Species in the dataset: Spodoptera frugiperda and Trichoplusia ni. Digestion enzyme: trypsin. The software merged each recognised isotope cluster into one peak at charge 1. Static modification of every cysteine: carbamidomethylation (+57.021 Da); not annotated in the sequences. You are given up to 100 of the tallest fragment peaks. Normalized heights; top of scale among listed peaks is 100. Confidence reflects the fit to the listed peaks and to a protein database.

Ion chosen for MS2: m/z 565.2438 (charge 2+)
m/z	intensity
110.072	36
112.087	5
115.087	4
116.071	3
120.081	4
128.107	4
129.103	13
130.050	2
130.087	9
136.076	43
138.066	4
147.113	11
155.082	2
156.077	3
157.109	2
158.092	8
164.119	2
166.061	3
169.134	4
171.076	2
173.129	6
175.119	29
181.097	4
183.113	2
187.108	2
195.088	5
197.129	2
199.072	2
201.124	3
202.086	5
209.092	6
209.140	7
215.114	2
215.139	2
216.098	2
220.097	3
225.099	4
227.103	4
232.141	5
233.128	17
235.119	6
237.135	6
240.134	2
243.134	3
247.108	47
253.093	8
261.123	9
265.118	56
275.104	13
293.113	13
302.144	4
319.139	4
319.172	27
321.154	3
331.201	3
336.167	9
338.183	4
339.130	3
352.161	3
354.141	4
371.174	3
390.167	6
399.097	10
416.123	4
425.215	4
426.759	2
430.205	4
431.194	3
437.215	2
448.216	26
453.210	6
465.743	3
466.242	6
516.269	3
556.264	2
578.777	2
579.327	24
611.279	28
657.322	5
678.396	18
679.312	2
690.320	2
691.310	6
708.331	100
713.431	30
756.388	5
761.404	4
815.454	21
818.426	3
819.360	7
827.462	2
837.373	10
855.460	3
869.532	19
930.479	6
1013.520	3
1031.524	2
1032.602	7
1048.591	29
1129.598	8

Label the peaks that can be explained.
{"112.087": "R-NH3 immonium", "136.076": "Y immonium", "157.109": "y1-H2O+", "158.092": "y1-NH3+", "175.119": "y1+", "209.092": "internal EP-H2O", "215.114": "y2-NH3+", "216.098": "y4-NH3++", "227.103": "internal EP", "232.141": "y2+", "233.128": "internal PY-CO", "261.123": "internal PY", "265.118": "a2+", "275.104": "b2-H2O+", "293.113": "b2+", "302.144": "y3-NH3+", "319.172": "y3+", "390.167": "internal YEP", "430.205": "y4-H2O+", "448.216": "y4+", "611.279": "y5+", "690.320": "y6-H2O+", "691.310": "y6-NH3+", "708.331": "y6+", "819.360": "y7-H2O+", "837.373": "y7+"}

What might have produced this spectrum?
EYEPYESGR
How sure: 99%